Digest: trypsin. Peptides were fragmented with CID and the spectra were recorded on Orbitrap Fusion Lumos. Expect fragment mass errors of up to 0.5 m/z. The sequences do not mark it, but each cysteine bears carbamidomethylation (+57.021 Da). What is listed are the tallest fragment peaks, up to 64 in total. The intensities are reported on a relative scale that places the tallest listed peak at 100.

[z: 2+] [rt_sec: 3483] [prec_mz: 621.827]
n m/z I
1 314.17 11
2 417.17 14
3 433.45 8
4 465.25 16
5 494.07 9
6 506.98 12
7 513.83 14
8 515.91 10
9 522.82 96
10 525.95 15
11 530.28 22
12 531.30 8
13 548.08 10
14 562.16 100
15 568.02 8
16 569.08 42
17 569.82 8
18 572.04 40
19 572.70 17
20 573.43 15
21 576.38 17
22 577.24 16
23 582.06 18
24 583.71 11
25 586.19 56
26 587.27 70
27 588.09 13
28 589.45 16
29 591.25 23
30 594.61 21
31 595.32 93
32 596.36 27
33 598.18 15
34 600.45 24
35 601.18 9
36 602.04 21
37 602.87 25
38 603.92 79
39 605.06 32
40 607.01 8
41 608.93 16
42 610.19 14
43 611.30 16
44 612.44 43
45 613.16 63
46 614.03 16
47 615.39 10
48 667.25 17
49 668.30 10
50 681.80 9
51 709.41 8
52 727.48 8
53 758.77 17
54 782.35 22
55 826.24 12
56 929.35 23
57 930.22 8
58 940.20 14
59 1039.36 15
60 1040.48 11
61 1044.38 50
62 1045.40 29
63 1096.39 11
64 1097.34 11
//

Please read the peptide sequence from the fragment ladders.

Charge 2+ and m/z 621.827 put the neutral mass of the precursor at 1241.639 Da.

The y-ion series, read from the C-terminus, with a start of 19.018 (water plus a proton):
y ion 417.17: +398.15 = a gap that this step does not resolve
y ion 530.28: +113.11 = L/I
y ion 667.25: +136.97 = H
y ion 782.35: +115.10 = D
y ion 929.35: +147.00 = F
y ion 1044.38: +115.03 = D
Gap from the last y ion to MH+: 198.27 = a gap consistent with P + T, or V + V

Here is the b series, read from the N-terminus and starting from a proton (1.007):
b ion 314.17: +313.16 = a gap that this step does not resolve
b ion 576.38: +262.21 = a gap consistent with D + F, or D + M(+15.99), or M + M, or V + Y
b ion 826.24: +249.86 = a gap consistent with H + L/I, or S + Y
b ion 940.20: +113.96 = N
b ion 1039.36: +99.16 = V
b ion 1096.39: +57.03 = G
The whole peptide (MH+ - H2O) lies 128.25 above the last b ion, matching K/Q

The steps fix <gap 198.27>DFDHLNVG(K/Q), where a mass stands for residues that they leave open. L = Leu or Ile.

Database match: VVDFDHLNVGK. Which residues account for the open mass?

VV accounts for the 198.27 gap (calc. 198.137).
The whole peptide comes to 1241.640 Da, against 1241.639 measured.

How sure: near certain
Fragment ions: 314.17 is b3+, 417.17 is y4+, 465.25 is y8++, 522.82 is y9++, 530.28 is y5+, 531.30 is y5+ M+1, 572.04 is y10++, 576.38 is b5+, 613.16 is precursor-H2O++, 667.25 is y6+, 782.35 is y7+, 826.24 is b7+, 929.35 is y8+, 930.22 is y8+ M+1, 940.20 is b8+, 1039.36 is b9+, 1040.48 is b9+ M+1, 1044.38 is y9+, 1045.40 is y9+ M+1, 1096.39 is b10+